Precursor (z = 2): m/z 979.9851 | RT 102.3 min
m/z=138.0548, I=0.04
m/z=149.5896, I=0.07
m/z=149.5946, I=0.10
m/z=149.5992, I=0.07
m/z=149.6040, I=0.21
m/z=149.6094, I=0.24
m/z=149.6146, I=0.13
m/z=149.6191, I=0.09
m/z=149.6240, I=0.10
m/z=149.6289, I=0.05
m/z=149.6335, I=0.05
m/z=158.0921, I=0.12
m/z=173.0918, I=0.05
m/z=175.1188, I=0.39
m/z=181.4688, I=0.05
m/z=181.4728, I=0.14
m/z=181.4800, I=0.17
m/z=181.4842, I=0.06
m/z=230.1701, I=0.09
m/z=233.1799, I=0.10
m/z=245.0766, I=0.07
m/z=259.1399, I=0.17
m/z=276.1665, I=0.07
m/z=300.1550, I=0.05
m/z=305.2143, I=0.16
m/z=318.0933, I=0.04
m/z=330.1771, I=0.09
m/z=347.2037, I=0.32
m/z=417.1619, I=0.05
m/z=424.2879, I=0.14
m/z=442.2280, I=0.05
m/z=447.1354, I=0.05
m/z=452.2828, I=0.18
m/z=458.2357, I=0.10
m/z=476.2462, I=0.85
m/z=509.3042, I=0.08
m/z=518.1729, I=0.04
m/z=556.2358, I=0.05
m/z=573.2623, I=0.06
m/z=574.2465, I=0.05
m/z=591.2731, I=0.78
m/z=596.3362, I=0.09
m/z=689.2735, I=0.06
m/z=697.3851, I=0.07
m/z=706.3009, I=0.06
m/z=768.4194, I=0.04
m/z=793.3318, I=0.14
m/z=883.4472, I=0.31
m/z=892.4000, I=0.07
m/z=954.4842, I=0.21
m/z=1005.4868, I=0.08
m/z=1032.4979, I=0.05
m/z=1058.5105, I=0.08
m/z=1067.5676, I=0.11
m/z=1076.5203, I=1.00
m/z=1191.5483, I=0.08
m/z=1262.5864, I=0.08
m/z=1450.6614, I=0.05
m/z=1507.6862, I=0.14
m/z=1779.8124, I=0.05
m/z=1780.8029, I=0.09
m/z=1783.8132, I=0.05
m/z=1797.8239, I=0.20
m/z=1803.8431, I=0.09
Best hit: [TMTpro]-FGSTADALVSDDEATR, confident, 99%
Intensity explained: 73%
From protein: Transport and Golgi organization protein 1 homolog (Mia3, Q8BI84)
Residues: 281-296
Neutral mass: 1957.956 Da
Stretches of unproven order: none
Ions assigned: 1076.5203 (y10+) | 476.2462 (y4+) | 591.2731 (y5+) | 175.1188 (y1+) | 347.2037 (y3+) | 883.4472 (b6+) | 954.4842 (b7+) | 452.2828 (b1+) | 259.1399 (y2-NH3+) | 305.2143 (intact tag) | 424.2879 (a1+) | 1507.6862 (y15+) | 793.3318 (y7+) | 158.0921 (y1-NH3+) | 1067.5676 (b8+) | 458.2357 (y4-H2O+) | 596.3362 (b3+) | 330.1771 (y3-NH3+) | 1262.5864 (y12+) | 1005.4868 (y9+) | 1191.5483 (y11+) | 509.3042 (b2+) | 1058.5105 (y10-H2O+) | 276.1665 (y2+) | 245.0766 (int(DE)) | 892.4000 (y8+) | 697.3851 (b4+) | 689.2735 (y6-NH3+) | 573.2623 (y5-H2O+) | 706.3009 (y6+) | 574.2465 (y5-NH3+) | 447.1354 (int(SDDE)) | 300.1550 (int(DAL)) | 173.0918 (int(TA)) | 417.1619 (int(VSDD)) | 1450.6614 (y14+) | 318.0933 (int(SDD)) | 768.4194 (b5+)

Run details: Species listed for the study: Homo sapiens and Mus musculus. Urea lysis, reduction and alkylation, methanol-chloroform precipitation, Lys-C/trypsin digestion, TMTpro 16-plex labelling, high-pH reverse-phase fractionation into 20 pooled fractions, LC-MS/MS on an Orbitrap Eclipse. Sample conditions: run type: fraction series; material: hippocampus; tmt channels: wild type and Crbn knockout mice (4 each); fraction: 14. Proteolysis was carried out with trypsin. The measurements used Orbitrap Eclipse as the mass spectrometer and HCD for fragmentation.